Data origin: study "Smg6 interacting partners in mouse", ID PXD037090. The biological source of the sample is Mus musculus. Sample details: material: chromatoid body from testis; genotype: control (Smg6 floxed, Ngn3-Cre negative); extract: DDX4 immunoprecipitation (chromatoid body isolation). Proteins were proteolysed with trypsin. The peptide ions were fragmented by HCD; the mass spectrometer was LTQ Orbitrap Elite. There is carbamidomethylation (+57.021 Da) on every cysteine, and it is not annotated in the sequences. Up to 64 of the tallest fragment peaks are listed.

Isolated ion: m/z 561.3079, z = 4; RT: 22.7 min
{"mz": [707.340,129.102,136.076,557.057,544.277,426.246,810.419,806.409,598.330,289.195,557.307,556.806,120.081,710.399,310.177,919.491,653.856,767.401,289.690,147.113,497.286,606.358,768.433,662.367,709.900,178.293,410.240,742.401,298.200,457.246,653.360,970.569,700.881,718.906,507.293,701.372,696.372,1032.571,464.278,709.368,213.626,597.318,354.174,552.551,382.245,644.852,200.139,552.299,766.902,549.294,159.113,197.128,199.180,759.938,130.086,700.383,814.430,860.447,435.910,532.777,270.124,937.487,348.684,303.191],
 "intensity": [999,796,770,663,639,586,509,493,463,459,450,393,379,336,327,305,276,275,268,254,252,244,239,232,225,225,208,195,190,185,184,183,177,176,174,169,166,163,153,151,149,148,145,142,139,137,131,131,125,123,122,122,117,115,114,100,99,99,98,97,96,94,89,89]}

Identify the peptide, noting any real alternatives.
QLKGPVSDQEKLLVYSFYK 0.99

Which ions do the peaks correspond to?
147.113 -> y1, 310.177 -> y2, 457.246 -> y3, 544.277 -> y4, 707.340 -> y5, 354.174 -> y5 2+, 806.409 -> y6, 919.491 -> y7, 1032.571 -> y8, 766.902 -> y12 2+, 810.419 -> y13 2+, 662.367 -> b12 2+, 718.906 -> b13 2+, 129.102 -> y1-H2O, 130.086 -> y1-NH3, 700.383 -> y11-H2O 2+, 700.881 -> y11-NH3 2+, 410.240 -> b4-NH3, 507.293 -> b5-NH3, 606.358 -> b6-NH3, 303.191 -> b6-H2O 2+, 532.777 -> b10-H2O 2+, 597.318 -> b11-NH3 2+, 653.360 -> b12-H2O 2+, 653.856 -> b12-NH3 2+, 709.900 -> b13-H2O 2+, 710.399 -> b13-NH3 2+, 556.806 -> p-H2O 4+, 557.057 -> p-NH3 4+, 197.128 -> internal PV, 382.245 -> internal KGPV, 120.081 -> imm F, 136.076 -> imm Y, 557.307 -> p-NH3 4+ iso1